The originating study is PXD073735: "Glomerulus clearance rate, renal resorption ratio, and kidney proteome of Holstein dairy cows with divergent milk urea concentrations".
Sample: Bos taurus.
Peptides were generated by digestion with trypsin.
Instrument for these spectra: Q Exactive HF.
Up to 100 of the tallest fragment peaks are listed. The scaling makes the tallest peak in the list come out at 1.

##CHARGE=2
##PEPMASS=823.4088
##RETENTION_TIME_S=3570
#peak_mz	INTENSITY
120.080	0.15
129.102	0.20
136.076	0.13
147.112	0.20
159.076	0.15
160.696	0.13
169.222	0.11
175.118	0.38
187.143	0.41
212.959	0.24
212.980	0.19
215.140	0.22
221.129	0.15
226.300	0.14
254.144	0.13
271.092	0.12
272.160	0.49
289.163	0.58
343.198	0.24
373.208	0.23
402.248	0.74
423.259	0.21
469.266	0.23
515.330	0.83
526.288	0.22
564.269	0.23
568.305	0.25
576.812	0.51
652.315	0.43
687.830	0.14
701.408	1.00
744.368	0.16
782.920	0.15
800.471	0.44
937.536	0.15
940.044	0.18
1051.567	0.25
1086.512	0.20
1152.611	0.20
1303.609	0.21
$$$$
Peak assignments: 175.118 (y(1)); 289.163 (y(2)); 402.248 (y(3)); 515.330 (y(4)); 701.408 (y(5)); 800.471 (y(6)); 937.536 (y(7)); 469.266 (y(7)++); 1051.567 (y(8)); 526.288 (y(8)++); 1152.611 (y(9)); 576.812 (y(9)++); 1303.609 (y(10)); 652.315 (y(10)++); 687.830 (y(11)++); 744.368 (y(12)++); 159.076 (b(2)); 272.160 (b(3)); 343.198 (b(4)); 568.305 (y(9)-NH3++)
Putative peptide: SALAC[+47.9847]TNHVWLLNR - strong, 90%
Monoisotopic mass: 1644.8042 Da; Error: -0.7 ppm; Explained intensity: 67%; Bond coverage: 12 of 13; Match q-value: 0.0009; Protein: Aminopeptidase N (ANPEP, P79098); Residues: 829-842